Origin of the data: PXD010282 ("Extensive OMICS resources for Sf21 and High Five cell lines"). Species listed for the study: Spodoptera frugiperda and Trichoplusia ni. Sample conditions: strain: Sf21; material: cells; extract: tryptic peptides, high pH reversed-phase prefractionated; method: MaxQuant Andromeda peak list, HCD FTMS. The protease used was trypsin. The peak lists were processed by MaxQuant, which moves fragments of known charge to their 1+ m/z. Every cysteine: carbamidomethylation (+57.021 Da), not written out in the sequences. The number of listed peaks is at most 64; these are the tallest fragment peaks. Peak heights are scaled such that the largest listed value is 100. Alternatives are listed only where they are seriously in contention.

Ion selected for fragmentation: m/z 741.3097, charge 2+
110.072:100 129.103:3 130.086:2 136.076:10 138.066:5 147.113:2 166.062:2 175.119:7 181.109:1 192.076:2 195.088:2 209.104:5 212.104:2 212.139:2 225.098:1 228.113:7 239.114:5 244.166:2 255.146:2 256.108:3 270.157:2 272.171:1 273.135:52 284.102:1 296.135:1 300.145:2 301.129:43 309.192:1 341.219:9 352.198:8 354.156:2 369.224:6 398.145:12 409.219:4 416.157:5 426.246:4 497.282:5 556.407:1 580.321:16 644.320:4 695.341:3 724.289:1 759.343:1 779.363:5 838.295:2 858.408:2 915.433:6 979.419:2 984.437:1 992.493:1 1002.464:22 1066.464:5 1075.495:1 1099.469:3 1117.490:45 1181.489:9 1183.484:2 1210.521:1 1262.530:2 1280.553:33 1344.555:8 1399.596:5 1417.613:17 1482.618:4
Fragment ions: 110.072 imm H; 136.076 imm Y; 175.119 y1+; 255.146 y2-NH3+; 272.171 y2+; 273.135 a2+; 301.129 b2+; 352.198 y3-NH3+; 369.224 y3+; 398.145 b3-H2O+; 409.219 y4-NH3+; 416.157 b3+; 426.246 y4+; 497.282 y5+; 580.321 y6-CH4SO+; 644.320 y6+; 759.343 y7+; 838.295 b7+; 858.408 y8-CH4SO+; 915.433 y9-CH4SO+; 1002.464 y10-CH4SO+; 1066.464 y10+; 1117.490 y11-CH4SO+; 1181.489 y11+; 1280.553 y12-CH4SO+; 1344.555 y12+
Sequence: HYDSGYDM[Oxidation]AGPPR
Certainty: 99%
Mods: oxidation on M8
Calculated mass: 1480.6041 Da
Matched intensity: 78%
Bonds covered: 10 of 12
Observed mass: 1480.605 Da